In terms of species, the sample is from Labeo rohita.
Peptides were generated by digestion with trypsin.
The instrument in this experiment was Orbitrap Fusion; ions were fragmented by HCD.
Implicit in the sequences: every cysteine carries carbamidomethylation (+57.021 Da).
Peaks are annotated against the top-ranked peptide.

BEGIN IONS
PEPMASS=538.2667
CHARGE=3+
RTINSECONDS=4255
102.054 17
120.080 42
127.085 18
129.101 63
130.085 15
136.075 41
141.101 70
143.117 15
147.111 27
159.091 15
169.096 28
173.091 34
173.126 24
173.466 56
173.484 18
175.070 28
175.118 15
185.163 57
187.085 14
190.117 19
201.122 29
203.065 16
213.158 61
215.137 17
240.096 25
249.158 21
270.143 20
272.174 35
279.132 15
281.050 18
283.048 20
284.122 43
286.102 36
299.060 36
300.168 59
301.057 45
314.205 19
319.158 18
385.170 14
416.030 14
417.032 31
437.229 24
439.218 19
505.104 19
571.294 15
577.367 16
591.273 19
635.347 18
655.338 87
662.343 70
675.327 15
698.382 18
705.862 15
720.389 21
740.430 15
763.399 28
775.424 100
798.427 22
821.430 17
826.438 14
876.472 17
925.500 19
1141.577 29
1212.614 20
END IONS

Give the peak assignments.
147.111 = y1 +K, 698.382 = y5, 826.438 = y6 +Q, 925.500 = y7 +V, 1141.577 = y9 +SE, 571.294 = y9²⁺, 1212.614 = y10 +A, 655.338 = y11²⁺ +P, 437.229 = y11³⁺, 705.862 = y12²⁺ +T, 203.065 = b2 +DS, 129.101 = y1-H2O, 130.085 = y1-NH3, 286.102 = b3-H2O, 175.070 = a2, 270.143 = internal-TPA, 385.170 = internal-PASE, 102.054 = immonium E, 120.080 = immonium F

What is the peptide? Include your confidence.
{"DSTPASEVQEFFKK": "high, 99%"}